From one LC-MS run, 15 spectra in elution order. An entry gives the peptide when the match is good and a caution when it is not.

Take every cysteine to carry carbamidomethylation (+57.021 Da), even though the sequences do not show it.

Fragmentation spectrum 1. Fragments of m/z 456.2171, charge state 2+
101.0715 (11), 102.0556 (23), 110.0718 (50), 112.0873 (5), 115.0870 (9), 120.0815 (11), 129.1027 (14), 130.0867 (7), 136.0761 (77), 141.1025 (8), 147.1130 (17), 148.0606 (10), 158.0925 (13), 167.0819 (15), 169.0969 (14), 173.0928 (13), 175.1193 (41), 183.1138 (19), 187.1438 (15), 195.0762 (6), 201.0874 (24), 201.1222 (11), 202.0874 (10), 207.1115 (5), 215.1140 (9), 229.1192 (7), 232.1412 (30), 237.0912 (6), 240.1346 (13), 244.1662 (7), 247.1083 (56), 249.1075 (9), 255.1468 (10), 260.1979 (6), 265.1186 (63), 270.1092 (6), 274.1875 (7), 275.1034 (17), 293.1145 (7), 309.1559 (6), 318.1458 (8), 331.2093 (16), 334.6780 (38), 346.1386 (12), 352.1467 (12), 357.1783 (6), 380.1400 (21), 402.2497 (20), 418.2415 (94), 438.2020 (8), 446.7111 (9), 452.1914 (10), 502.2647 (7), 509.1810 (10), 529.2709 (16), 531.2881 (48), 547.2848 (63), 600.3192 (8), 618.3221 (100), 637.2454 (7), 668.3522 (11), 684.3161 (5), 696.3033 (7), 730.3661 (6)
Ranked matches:
#1 EYAESVGR with an M+1 precursor (prob. 0.99)
Marked peaks: 102.06 -> a1, 112.09 -> immonium R-NH3, 136.08 -> immonium Y, 158.09 -> y1-NH3, 173.09 -> int AE-CO, 175.12 -> y1, 201.09 -> int AE, 215.11 -> y2-NH3, 232.14 -> y2, 265.12 -> a2, 275.10 -> b2-H2O, 293.11 -> b2, 331.21 -> y3, 346.14 -> b3-H2O, 418.24 -> y4, 446.71 -> precursor-H2O^2, 529.27 -> y5-H2O, 547.28 -> y5, 618.32 -> y6

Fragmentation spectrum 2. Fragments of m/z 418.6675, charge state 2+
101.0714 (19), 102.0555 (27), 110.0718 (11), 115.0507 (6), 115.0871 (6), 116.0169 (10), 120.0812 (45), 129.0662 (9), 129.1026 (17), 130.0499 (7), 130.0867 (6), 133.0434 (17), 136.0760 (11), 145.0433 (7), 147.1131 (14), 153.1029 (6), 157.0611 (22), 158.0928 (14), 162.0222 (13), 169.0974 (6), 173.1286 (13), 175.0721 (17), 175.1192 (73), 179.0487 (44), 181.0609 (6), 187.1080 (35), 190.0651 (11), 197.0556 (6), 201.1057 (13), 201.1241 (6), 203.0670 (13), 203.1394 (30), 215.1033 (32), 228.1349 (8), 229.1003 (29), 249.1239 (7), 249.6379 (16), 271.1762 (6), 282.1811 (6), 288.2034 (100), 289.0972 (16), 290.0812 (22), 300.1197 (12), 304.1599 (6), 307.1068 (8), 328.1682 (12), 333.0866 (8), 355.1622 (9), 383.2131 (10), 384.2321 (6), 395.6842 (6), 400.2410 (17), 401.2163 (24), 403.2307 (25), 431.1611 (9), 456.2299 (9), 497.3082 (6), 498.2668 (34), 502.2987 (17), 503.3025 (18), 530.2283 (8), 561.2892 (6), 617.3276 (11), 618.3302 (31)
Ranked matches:
#1 SDPMVQC (prob. 0.70)
#2 something unlisted (prob. 0.30)
Marked peaks: 101.07 -> immonium Q, 133.04 -> immonium C(cam), 175.07 -> a2, 179.05 -> y1, 203.07 -> b2, 289.10 -> y2-H2O, 290.08 -> y2-NH3, 300.12 -> b3, 307.11 -> y2, 431.16 -> b4, 530.23 -> b5

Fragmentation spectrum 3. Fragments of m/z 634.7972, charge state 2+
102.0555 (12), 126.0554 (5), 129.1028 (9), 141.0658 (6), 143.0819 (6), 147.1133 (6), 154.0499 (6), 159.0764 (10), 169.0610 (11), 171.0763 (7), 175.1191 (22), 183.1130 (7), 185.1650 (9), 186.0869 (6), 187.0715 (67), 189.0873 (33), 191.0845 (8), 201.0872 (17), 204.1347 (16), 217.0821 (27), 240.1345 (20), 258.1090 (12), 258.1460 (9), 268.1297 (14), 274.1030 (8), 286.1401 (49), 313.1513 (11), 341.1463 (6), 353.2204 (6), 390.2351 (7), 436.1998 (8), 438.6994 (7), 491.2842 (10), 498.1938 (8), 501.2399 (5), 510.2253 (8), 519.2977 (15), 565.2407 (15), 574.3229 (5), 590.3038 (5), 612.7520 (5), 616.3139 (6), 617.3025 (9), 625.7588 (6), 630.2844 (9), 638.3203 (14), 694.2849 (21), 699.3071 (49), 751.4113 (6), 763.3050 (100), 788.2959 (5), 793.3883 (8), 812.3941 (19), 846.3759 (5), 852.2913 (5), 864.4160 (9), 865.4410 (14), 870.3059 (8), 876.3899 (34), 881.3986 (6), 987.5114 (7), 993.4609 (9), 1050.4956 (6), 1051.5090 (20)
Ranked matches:
#1 SEGENIM(ox)TSVGK with an M+1 precursor (prob. 0.99)
Marked peaks: 102.06 -> immonium E, 129.10 -> y1-H2O, 147.11 -> y1, 189.09 -> a2, 204.13 -> y2, 217.08 -> b2, 274.10 -> b3, 390.24 -> y4, 491.28 -> y5, 574.32 -> y6-CH4SO, 638.32 -> y6, 751.41 -> y7, 865.44 -> y8, 987.51 -> y10-CH4SO, 1051.51 -> y10

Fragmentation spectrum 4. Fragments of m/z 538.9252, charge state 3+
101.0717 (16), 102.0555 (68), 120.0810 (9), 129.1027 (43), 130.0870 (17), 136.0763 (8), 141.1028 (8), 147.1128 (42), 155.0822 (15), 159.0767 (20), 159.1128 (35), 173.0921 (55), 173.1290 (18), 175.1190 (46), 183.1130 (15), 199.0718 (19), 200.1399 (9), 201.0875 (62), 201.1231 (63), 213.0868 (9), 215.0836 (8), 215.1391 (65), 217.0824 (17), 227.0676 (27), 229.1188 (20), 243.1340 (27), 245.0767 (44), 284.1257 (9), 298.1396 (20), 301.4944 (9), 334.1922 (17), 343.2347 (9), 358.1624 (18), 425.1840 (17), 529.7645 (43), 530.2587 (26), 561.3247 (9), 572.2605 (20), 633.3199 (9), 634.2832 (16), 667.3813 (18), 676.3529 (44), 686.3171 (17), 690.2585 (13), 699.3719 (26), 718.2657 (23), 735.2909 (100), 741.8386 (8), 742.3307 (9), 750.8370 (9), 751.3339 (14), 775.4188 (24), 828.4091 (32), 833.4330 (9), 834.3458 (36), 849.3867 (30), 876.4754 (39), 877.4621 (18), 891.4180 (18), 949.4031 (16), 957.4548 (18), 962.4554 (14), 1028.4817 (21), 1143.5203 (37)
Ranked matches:
#1 IEDIDAEESSSYKK with an M+1 precursor (prob. 0.99)
Marked peaks: 102.06 -> immonium E, 129.10 -> y1-H2O, 130.09 -> y1-NH3, 136.08 -> immonium Y, 147.11 -> y1, 215.14 -> a2, 243.13 -> b2, 358.16 -> b3, 572.26 -> y10^2, 686.32 -> y12^2, 699.37 -> y6, 741.84 -> y13-H2O^2, 742.33 -> y13-NH3^2, 750.84 -> y13^2, 751.33 -> y13^2 iso1, 828.41 -> y7, 957.45 -> y8, 1028.48 -> y9, 1143.52 -> y10

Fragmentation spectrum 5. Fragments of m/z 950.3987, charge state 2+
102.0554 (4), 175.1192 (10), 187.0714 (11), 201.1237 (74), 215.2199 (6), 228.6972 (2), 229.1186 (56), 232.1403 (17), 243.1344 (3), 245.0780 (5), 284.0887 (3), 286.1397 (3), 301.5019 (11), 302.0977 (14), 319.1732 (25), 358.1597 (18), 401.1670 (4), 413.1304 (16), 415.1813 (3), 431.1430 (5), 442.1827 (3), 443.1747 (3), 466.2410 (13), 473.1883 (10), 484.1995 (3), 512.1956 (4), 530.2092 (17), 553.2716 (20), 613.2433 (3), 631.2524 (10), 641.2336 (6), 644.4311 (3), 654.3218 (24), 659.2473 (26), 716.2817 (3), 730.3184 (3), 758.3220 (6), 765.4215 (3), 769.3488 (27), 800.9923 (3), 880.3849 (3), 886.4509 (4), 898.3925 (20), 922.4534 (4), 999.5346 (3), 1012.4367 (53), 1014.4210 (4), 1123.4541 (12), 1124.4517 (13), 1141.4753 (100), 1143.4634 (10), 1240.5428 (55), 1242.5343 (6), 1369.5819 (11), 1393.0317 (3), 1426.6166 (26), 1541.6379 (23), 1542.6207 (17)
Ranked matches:
#1 DLEN(deam)GEVENEDTSFSGR with an M+1 precursor (prob. 0.90)
Marked peaks: 102.06 -> immonium E, 175.12 -> y1, 187.07 -> int GE, 201.12 -> a2, 229.12 -> b2, 232.14 -> y2, 243.13 -> int LE, 245.08 -> int EN(deam), 284.09 -> int EN(deam)G-H2O, 286.14 -> int GEV, 302.10 -> int EN(deam)G, 319.17 -> y3, 358.16 -> b3, 401.17 -> int N(deam)GEV, 415.18 -> int LEN(deam)G, 431.14 -> int EN(deam)GE, 466.24 -> y4, 473.19 -> b4, 512.20 -> b5-H2O, 530.21 -> b5, 553.27 -> y5, 654.32 -> y6, 659.25 -> b6, 758.32 -> b7, 769.35 -> y7, 880.38 -> y8-H2O, 898.39 -> y8, 1012.44 -> y9, 1124.45 -> y10-NH3, 1141.48 -> y10, 1240.54 -> y11, 1369.58 -> y12, 1426.62 -> y13, 1541.64 -> y14

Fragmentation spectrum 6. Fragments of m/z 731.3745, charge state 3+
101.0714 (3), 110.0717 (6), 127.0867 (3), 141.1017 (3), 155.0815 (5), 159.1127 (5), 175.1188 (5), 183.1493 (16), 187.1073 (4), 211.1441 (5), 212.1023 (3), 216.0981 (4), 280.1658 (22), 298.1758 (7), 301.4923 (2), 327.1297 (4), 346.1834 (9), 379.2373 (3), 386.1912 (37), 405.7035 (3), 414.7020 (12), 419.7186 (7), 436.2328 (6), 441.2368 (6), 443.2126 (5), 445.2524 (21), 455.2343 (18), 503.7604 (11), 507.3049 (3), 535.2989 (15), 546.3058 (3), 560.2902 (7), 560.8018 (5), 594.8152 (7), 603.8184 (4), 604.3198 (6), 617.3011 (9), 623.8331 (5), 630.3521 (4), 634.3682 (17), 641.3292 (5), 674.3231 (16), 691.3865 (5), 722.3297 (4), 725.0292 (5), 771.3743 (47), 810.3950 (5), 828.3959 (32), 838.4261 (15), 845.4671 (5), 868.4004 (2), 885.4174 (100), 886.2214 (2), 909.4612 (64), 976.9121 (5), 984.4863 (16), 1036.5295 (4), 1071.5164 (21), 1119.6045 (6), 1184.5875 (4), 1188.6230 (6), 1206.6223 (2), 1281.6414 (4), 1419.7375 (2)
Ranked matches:
#1 VAQHVVGM(ox)APLSVGGPGGDVGGGR with an M+2 precursor (prob. 0.99)
Marked peaks: 101.07 -> immonium Q, 110.07 -> immonium H, 127.09 -> int GP-CO, 155.08 -> int GP, 159.11 -> int SV-CO, 175.12 -> y1, 183.15 -> int PL-CO, 187.11 -> int SV, 211.14 -> int PL, 212.10 -> int GGP, 280.17 -> int PLS-H2O, 298.18 -> int PLS, 327.13 -> int PGGD, 346.18 -> y4, 386.19 -> y9^2, 414.70 -> y10^2, 419.72 -> b8^2, 436.23 -> b4, 443.21 -> y11^2, 445.25 -> y5, 455.23 -> b9^2, 503.76 -> b10^2, 507.30 -> a5, 535.30 -> b5, 594.82 -> b12-H2O^2, 603.82 -> b12^2, 604.32 -> b12^2 iso1, 617.30 -> y7, 634.37 -> b6, 641.33 -> y15^2, 674.32 -> y8, 691.39 -> b7, 725.03 -> precursor-NH3^3, 771.37 -> y9, 828.40 -> y10, 838.43 -> b8, 845.47 -> b9-CH4SO, 885.42 -> y11, 909.46 -> b9, 984.49 -> y12, 1071.52 -> y13, 1119.60 -> b11, 1188.62 -> b12-H2O, 1206.62 -> b12, 1419.74 -> b15

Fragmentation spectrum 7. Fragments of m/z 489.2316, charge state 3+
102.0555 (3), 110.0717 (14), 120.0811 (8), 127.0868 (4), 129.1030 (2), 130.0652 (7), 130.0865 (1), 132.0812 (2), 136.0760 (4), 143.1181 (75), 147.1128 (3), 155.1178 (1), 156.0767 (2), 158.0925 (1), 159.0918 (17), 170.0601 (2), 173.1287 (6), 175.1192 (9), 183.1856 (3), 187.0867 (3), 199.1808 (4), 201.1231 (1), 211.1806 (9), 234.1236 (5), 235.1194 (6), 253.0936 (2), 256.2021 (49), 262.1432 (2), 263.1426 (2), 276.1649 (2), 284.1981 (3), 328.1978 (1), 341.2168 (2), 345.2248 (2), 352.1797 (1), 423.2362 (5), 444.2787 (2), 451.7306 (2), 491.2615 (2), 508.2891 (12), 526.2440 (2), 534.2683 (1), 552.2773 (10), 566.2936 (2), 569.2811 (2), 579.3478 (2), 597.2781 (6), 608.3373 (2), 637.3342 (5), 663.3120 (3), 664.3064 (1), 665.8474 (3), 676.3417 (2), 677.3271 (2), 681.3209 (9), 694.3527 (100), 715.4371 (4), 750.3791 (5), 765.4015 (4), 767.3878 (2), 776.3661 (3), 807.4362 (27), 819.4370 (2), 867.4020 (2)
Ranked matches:
#1 PHYQAWEEFTR with an M+2 precursor (prob. 0.99)
Marked peaks: 102.06 -> immonium E, 110.07 -> immonium H, 120.08 -> immonium F, 136.08 -> immonium Y, 158.09 -> y1-NH3, 159.09 -> immonium W, 175.12 -> y1, 235.12 -> b2, 276.16 -> y2, 423.24 -> y3, 526.24 -> b4, 534.27 -> y4-H2O, 552.28 -> y4, 569.28 -> a5, 597.28 -> b5, 663.31 -> y5-H2O, 681.32 -> y5, 867.40 -> y6

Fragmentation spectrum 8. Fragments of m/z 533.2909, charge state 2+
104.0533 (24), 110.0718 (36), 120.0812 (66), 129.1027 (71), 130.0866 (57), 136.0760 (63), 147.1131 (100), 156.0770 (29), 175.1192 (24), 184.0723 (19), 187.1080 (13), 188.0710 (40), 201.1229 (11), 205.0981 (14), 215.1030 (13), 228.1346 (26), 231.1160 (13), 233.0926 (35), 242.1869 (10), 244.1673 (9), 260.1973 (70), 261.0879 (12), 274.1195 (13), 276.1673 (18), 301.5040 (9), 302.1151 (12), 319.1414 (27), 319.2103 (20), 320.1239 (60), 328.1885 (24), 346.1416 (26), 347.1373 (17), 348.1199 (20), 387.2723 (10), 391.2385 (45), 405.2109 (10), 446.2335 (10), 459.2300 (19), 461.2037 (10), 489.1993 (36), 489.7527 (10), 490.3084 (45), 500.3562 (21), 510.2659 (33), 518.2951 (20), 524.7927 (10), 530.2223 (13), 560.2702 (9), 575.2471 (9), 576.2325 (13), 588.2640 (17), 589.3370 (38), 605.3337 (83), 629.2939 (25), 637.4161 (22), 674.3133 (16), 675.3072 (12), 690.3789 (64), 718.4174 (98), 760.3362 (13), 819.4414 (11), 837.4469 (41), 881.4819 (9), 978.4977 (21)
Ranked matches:
#1 GGLFTALETR with an M+1 precursor (prob. 0.99)
Marked peaks: 120.08 -> immonium F, 175.12 -> y1, 228.13 -> b3, 276.17 -> y2, 405.21 -> y3, 518.30 -> y4, 589.34 -> y5, 690.38 -> y6, 819.44 -> y7-H2O, 837.45 -> y7

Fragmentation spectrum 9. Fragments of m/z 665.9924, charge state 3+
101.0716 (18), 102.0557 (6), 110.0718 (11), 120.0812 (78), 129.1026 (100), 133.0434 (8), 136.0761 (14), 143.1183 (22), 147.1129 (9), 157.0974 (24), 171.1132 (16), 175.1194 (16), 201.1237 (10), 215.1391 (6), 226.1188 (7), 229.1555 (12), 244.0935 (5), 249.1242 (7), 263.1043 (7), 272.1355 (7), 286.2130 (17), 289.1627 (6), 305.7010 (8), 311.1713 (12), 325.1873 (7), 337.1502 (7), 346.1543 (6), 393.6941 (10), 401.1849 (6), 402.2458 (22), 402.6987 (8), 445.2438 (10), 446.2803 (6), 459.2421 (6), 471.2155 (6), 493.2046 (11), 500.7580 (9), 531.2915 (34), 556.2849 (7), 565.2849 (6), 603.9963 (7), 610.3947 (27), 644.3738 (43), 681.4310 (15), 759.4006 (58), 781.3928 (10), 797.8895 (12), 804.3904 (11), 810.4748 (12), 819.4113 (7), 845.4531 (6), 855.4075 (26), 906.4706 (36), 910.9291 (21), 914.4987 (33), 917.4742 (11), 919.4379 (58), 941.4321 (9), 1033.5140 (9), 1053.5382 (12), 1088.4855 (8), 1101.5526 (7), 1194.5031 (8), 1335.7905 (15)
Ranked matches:
#1 GVQDRPQCFFDIEINR with an M+2 precursor (prob. 0.99)
Marked peaks: 101.07 -> immonium Q, 102.06 -> immonium E, 120.08 -> immonium F, 129.10 -> a2, 133.04 -> immonium C(cam), 157.10 -> b2, 175.12 -> y1, 226.12 -> int PQ, 244.09 -> int QD, 263.10 -> int FD, 272.14 -> y2-NH3, 289.16 -> y2, 402.25 -> y3, 471.22 -> b8^2, 531.29 -> y4, 556.28 -> b5, 644.37 -> y5, 759.40 -> y6, 781.39 -> b7, 797.89 -> y12^2, 855.41 -> y13^2, 906.47 -> y7, 910.93 -> y14-NH3^2, 919.44 -> y14^2, 941.43 -> b8, 1053.54 -> y8

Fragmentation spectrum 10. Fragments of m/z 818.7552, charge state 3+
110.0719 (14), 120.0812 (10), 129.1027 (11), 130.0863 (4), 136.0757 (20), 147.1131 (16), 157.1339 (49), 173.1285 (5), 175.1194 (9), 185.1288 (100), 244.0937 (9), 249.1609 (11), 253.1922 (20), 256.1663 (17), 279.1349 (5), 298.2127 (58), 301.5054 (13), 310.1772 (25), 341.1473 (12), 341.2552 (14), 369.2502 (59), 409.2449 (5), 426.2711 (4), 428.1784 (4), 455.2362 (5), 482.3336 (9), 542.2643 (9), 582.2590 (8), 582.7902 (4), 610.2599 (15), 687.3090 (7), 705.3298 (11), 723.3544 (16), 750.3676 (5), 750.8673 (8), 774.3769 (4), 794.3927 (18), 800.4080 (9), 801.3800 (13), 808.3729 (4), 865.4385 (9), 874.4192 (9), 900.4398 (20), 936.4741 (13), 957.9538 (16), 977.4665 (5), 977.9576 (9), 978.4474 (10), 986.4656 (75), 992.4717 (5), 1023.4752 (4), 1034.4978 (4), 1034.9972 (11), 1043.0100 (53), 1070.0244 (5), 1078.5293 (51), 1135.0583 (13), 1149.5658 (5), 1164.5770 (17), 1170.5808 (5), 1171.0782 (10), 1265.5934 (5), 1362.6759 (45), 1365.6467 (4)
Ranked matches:
#1 LAIALGDSVNHPTPMAAAANEVYK with an M+1 precursor (prob. 0.99)
Marked peaks: 110.07 -> immonium H, 129.10 -> y1-H2O, 130.09 -> y1-NH3, 136.08 -> immonium Y, 147.11 -> y1, 157.13 -> a2, 185.13 -> b2, 244.09 -> int NE, 256.17 -> int AIA, 298.21 -> b3, 310.18 -> y2, 341.26 -> a4, 369.25 -> b4, 409.24 -> y3, 482.33 -> b5, 582.79 -> y11^2, 750.37 -> y14^2, 750.87 -> y14^2 iso1, 865.44 -> y8, 900.44 -> y17^2, 936.47 -> y9, 957.95 -> y18^2, 977.47 -> y19-H2O^2, 977.96 -> y19-NH3^2, 986.47 -> y19^2, 1034.50 -> y20-NH3^2, 1035.00 -> y20-NH3^2 iso1, 1043.01 -> y20^2, 1070.02 -> y21-NH3^2, 1078.53 -> y21^2, 1135.06 -> y22^2, 1164.58 -> y11, 1170.58 -> y23^2, 1171.08 -> y23^2 iso1, 1362.68 -> y13

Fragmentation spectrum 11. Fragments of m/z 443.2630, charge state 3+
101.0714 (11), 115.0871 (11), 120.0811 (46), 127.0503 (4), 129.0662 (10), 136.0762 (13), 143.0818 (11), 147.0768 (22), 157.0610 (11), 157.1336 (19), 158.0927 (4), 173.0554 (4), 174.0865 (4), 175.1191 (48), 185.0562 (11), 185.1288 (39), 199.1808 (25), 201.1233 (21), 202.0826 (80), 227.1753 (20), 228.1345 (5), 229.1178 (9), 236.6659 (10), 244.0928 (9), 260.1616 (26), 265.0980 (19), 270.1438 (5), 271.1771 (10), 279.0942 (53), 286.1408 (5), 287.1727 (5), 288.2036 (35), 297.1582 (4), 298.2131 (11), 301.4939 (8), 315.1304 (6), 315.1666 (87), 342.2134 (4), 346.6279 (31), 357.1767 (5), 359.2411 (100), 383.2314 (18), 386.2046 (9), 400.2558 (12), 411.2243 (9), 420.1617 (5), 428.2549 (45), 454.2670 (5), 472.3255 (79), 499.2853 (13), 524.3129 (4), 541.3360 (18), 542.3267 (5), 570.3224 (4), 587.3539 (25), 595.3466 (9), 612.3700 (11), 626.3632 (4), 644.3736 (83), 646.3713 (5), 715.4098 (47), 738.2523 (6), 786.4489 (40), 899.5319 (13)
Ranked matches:
#1 SNLIIAAGDLAIR with an M+1 precursor (prob. 0.99)
Marked peaks: 101.07 -> int AG-CO, 115.09 -> int AA-CO, 129.07 -> int AG, 143.08 -> int AA, 157.13 -> int IA-CO, 158.09 -> y1-NH3, 173.06 -> int GD, 174.09 -> a2, 175.12 -> y1, 185.06 -> b2-NH3, 185.13 -> int IA, 199.18 -> int LI-CO, 201.12 -> int DL-CO, 202.08 -> b2, 227.18 -> int LI, 228.13 -> int NL, 229.12 -> int DL, 236.67 -> y4^2, 244.09 -> int AGD, 271.18 -> y2-NH3, 286.14 -> int GDL, 287.17 -> a3, 288.20 -> y2, 297.16 -> b3-H2O, 298.21 -> int IIA, 315.13 -> int AAGD, 315.17 -> b3, 342.21 -> y3-NH3, 357.18 -> int AGDL, 359.24 -> y3, 400.26 -> a4, 411.22 -> b4-NH3, 428.25 -> b4, 472.33 -> y4, 524.31 -> b5-NH3, 541.34 -> b5, 570.32 -> y5-NH3, 587.35 -> y5, 595.35 -> b6-NH3, 612.37 -> b6, 626.36 -> y6-H2O, 644.37 -> y6, 715.41 -> y7, 786.45 -> y8, 899.53 -> y9

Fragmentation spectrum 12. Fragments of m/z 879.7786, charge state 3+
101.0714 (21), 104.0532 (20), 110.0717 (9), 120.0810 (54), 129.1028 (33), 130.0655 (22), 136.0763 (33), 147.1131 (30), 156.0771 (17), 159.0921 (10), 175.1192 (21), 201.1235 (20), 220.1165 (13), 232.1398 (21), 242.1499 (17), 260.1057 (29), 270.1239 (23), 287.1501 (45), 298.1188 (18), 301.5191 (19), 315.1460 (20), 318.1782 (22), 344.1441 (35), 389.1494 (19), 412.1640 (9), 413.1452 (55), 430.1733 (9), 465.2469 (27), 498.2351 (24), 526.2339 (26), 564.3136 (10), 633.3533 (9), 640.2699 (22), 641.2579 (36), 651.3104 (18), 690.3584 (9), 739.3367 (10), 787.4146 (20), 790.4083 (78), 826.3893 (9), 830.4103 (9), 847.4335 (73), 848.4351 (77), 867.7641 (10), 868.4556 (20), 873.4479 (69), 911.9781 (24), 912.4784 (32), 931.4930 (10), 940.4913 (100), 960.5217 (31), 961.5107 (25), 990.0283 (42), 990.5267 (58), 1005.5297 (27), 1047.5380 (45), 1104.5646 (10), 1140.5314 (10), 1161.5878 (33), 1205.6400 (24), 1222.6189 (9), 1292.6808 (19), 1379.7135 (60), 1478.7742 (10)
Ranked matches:
#1 QWDLDVGSGSLVSSSLSKPEVFGNK with an M+1 precursor (prob. 0.99)
Marked peaks: 101.07 -> a1, 120.08 -> immonium F, 129.10 -> y1-H2O, 147.11 -> y1, 159.09 -> immonium W, 201.12 -> int SL, 287.15 -> a2, 298.12 -> b2-NH3, 315.15 -> b2, 318.18 -> y3, 344.14 -> int DLD, 412.16 -> b3-H2O, 413.15 -> b3-NH3, 430.17 -> b3, 465.25 -> y4, 526.23 -> b4-NH3, 564.31 -> y5, 640.27 -> b5-H2O, 641.26 -> b5-NH3, 690.36 -> y13^2, 739.34 -> b6-H2O, 790.41 -> y7, 868.46 -> y17^2, 873.45 -> precursor-H2O^3, 911.98 -> y18^2, 912.48 -> y18^2 iso1, 931.49 -> y19-H2O^2, 940.49 -> y19^2, 990.03 -> y20^2, 990.53 -> y20^2 iso1, 1005.53 -> y9, 1047.54 -> y21^2, 1140.53 -> b11-H2O, 1161.59 -> y23^2, 1205.64 -> y11, 1292.68 -> y12, 1379.71 -> y13, 1478.77 -> y14

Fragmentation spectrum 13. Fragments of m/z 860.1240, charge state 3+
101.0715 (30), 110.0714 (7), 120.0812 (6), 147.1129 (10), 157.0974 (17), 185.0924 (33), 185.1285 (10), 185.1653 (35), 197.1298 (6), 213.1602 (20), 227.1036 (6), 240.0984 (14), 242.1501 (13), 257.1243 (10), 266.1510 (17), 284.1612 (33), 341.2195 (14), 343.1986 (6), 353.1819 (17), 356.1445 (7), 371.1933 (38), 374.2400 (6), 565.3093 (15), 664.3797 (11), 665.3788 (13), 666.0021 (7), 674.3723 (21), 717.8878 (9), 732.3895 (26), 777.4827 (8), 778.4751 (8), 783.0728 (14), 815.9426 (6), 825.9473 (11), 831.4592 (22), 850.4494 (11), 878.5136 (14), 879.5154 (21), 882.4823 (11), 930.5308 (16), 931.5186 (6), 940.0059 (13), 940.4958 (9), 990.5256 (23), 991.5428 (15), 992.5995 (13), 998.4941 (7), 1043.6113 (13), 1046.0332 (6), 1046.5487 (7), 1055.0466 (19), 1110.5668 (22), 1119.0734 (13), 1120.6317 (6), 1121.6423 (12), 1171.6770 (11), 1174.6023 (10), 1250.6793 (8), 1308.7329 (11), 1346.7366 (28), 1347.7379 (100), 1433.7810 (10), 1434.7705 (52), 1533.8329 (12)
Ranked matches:
#1 VLQQETDIDNIHQLVVGATENIK with an M+1 precursor (prob. 0.99)
Marked peaks: 101.07 -> immonium Q, 110.07 -> immonium H, 147.11 -> y1, 185.17 -> a2, 213.16 -> b2, 341.22 -> b3, 374.24 -> y3, 732.39 -> y7, 825.95 -> y15^2, 831.46 -> y8, 882.48 -> y16^2, 930.53 -> y9, 940.01 -> y17^2, 990.53 -> y18^2, 1043.61 -> y10, 1046.03 -> y19-H2O^2, 1055.05 -> y19^2, 1110.57 -> y20-NH3^2, 1119.07 -> y20^2, 1171.68 -> y11, 1174.60 -> y21-NH3^2, 1308.73 -> y12

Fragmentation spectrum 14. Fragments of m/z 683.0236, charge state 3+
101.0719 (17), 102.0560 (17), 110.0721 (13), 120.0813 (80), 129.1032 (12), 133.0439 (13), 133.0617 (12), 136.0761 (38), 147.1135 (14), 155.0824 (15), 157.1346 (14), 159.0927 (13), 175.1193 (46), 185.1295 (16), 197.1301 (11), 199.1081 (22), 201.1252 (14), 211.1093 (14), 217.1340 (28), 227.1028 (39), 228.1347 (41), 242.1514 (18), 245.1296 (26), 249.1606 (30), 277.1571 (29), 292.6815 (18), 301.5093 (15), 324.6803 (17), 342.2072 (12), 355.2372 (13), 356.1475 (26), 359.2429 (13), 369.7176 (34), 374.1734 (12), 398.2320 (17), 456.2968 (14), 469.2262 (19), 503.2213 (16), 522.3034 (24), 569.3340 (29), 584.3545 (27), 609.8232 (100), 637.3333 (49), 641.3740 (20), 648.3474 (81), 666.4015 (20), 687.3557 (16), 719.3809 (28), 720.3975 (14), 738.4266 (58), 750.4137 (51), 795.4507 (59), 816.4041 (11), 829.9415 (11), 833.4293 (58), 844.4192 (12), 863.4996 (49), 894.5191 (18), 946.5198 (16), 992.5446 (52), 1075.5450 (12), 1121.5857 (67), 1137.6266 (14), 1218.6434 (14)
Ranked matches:
#1 VQLDIIQCELNAPTQFR with an M+2 precursor (prob. 0.99)
Marked peaks: 101.07 -> immonium Q, 102.06 -> immonium E, 120.08 -> immonium F, 133.04 -> immonium C(cam), 175.12 -> y1, 211.11 -> b2-NH3, 228.13 -> b2, 324.68 -> y5^2, 355.24 -> int IIQ, 569.33 -> b5, 648.35 -> y5, 719.38 -> y6, 816.40 -> y7-NH3, 833.43 -> y7, 844.42 -> y14-NH3^2, 946.52 -> y8, 1075.55 -> y9

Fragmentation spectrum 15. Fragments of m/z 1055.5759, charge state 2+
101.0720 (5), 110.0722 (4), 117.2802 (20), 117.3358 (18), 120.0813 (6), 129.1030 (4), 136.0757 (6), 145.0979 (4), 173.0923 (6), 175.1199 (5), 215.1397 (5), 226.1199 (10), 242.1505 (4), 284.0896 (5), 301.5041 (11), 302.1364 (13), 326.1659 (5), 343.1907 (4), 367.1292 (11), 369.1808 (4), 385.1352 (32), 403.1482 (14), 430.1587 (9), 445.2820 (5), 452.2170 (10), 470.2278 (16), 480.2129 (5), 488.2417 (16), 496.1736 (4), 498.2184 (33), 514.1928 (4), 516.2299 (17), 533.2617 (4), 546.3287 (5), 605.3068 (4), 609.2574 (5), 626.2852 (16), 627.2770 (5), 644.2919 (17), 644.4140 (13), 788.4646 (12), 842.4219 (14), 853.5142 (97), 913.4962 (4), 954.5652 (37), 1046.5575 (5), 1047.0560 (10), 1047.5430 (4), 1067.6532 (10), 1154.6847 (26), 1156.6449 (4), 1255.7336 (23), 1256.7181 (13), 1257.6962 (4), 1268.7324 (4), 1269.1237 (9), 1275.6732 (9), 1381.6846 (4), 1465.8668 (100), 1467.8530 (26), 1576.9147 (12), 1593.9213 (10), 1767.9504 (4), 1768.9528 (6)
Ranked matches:
#1 EGDTIQPLTSITPPLTGQLK with an M+1 precursor (prob. 0.99)
Marked peaks: 101.07 -> immonium Q, 129.10 -> y1-H2O, 215.14 -> int TI, 226.12 -> int QP, 242.15 -> int IQ, 284.09 -> b3-H2O, 385.14 -> b4-H2O, 403.15 -> b4, 445.28 -> y4, 498.22 -> b5-H2O, 516.23 -> b5, 546.33 -> y5, 626.29 -> b6-H2O, 644.29 -> b6, 788.46 -> y15-H2O^2, 853.51 -> y8, 954.57 -> y9, 1046.56 -> precursor-NH3^2, 1047.06 -> precursor-NH3^2 iso1, 1067.65 -> y10, 1154.68 -> y11, 1255.73 -> y12, 1465.87 -> y14, 1576.91 -> y15-NH3, 1593.92 -> y15

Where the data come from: Sample details: organism: Gallus gallus; fraction: high-pH fraction 7. Cleavage enzyme: trypsin. MS2 spectra: HCD, acquired on Q Exactive.